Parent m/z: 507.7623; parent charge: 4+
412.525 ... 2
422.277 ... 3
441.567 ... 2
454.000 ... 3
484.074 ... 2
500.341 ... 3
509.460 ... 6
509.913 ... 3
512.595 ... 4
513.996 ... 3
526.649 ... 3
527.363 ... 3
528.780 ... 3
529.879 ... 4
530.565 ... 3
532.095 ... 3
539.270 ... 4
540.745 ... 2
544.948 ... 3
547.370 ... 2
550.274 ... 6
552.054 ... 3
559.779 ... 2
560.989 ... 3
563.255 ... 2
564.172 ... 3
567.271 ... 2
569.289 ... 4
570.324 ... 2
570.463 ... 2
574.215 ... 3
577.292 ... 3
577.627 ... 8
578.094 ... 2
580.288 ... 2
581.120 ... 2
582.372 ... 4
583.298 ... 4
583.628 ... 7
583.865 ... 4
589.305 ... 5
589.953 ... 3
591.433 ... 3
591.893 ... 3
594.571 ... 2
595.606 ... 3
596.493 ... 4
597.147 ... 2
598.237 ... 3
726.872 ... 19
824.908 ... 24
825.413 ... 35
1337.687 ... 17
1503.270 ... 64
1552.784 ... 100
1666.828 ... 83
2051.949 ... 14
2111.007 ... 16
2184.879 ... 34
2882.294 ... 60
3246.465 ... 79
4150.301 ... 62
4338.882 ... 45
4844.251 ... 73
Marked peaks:
m/z 422.28: y3
m/z 569.29: y9(2+)
m/z 577.29: b5
m/z 589.31: y15(3+)
m/z 824.91: y14-18(2+)
m/z 825.41: y14-17(2+)
m/z 1337.69: y11
m/z 1552.78: y13
m/z 1666.83: y14
Shortlist:
1) VYVNTNSLHFQSTDKFK, 0.90
Mods: none
Monoisotopic mass: 2027.0112 Da
Error: +4.4 ppm
Share of listed intensity explained: 31%
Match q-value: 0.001
Protein: 2,3,4,5-tetrahydropyridine-2,6-dicarboxylate N-acetyltransferase (dapH, Q17ZX2)
Measured neutral mass: 2027.020 Da

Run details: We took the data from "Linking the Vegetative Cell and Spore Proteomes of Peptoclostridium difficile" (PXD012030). The sample comes from Clostridioides difficile 630. Sample details: strain: 630; method: 15N metabolic labelling; ZIC-HILIC fractionation; nanoLC FT-ICR MS/MS. Proteolytic enzyme: trypsin.